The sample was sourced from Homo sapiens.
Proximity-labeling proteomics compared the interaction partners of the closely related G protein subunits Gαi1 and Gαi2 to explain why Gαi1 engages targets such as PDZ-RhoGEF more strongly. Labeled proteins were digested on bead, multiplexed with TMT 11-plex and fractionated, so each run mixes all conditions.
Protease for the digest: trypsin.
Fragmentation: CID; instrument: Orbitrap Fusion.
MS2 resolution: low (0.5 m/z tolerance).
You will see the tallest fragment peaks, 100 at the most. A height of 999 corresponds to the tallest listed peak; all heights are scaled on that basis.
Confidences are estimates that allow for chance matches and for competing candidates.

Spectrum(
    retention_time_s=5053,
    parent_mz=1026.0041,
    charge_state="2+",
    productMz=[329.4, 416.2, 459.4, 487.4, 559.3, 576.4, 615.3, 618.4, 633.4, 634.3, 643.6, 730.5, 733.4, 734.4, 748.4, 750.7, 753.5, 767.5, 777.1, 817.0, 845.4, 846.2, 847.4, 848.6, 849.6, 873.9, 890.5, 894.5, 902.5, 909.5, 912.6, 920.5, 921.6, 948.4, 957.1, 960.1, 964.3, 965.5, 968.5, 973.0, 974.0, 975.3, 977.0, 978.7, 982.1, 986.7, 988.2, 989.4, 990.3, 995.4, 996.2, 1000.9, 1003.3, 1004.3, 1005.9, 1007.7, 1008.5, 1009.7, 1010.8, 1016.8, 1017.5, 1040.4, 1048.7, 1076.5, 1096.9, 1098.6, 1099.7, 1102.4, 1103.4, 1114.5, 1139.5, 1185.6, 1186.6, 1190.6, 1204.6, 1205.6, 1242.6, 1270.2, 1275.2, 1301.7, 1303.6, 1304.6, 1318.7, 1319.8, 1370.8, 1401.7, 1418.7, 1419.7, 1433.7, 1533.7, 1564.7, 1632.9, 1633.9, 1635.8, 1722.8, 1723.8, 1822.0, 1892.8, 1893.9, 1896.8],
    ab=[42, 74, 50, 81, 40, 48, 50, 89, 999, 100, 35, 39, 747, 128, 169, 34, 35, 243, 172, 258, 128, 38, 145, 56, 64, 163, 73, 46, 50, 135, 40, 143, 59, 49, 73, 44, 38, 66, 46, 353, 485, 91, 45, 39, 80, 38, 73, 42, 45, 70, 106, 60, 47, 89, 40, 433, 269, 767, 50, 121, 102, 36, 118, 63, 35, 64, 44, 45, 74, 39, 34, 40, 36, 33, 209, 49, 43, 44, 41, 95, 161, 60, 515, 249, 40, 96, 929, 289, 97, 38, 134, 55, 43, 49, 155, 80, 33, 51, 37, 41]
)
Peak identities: y6 = 576.4 | y7 = 633.4 | y8 = 748.4 | y13 = 1318.7 | y14 = 1433.7 | y15 = 1564.7 | y16 = 1635.8 | y17 = 1722.8 | b1 = 329.4 | b2 = 416.2 | b3 = 487.4 | b4 = 618.4 | b5 = 733.4 | b7 = 948.4 | b8 = 1076.5 | b10 = 1303.6 | b11 = 1418.7 | y6-NH3 = 559.3 | y7-H2O = 615.3 | y13-NH3 = 1301.7 | b11-NH3 = 1401.7 | a3 = 459.4 | a7 = 920.5 | b6 or y9 = 847.4 | y12 or b9 = 1204.6 | parent-H2O 2+ = 1016.8 | y7 M+1 = 634.3 | b5 M+1 = 734.4 | b10 M+1 = 1304.6 | y13 M+1 = 1319.8 | b11 M+1 = 1419.7 | y17 M+1 = 1723.8
Candidate: [TMT6plex]-VSAMDNTQQVDGSASVGR
Confidence in the match: almost certain
Error: -0.8 ppm
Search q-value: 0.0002
Protein: Band 4.1-like protein 1 (EPB41L1, Q9H4G0)
Taxon: Homo sapiens